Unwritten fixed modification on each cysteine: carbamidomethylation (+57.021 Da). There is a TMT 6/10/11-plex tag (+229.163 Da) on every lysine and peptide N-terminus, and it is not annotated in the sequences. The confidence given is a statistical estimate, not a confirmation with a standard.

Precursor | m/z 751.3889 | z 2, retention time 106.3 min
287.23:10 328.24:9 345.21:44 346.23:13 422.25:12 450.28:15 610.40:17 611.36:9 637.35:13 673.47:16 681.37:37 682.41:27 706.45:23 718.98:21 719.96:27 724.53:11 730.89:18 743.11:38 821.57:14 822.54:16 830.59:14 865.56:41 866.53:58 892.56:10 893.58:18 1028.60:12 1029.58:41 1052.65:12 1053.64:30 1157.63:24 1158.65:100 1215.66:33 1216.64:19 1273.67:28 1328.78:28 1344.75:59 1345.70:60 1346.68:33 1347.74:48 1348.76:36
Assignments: 345.21 y3, 637.35 y5, 821.57 y7, 892.56 y8, 1052.65 y9, 1215.66 y10, 287.23 b1, 450.28 b2, 610.40 b3, 681.37 b4, 865.56 b6, 1028.60 b7, 1157.63 b8, 328.24 y3-NH3, 422.25 a2, 1216.64 y10 iso1
Potential peptides:
- GYCAALYEGLR (prob. 0.99)
Monoisotopic mass: 1500.7598 Da; Precursor error: +2.3 ppm; Matched intensity: 29%; Backbone bonds with an ion: 7 of 10; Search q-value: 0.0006; Source protein: Gametogenetin-binding protein 2 (GGNBP2, Q9H3C7); Residues: 241-251; Taxon: Homo sapiens; Residues the ladder does not order: A5-L6, G9-R11

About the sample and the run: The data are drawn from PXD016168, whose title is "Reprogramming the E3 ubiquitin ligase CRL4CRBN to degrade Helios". The sample was taken from Homo sapiens. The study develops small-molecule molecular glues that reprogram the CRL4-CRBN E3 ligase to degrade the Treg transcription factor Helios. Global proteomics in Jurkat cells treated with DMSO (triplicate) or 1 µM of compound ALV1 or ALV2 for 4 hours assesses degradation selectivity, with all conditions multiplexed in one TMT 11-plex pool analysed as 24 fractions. Experimental condition: run type: fraction series; strain: Jurkat; material: cells; health: T-cell acute lymphoblastic leukemia cell line; time: 4 hours; tmt channels: vehicle (DMSO) x3, ALV1 1 µM, ALV2 1 µM; fraction: 13. The protease here was trypsin. The fragmentation method was CID, and the measurements were made on Orbitrap Fusion Lumos. Fragment m/z values are accurate only to about 0.5.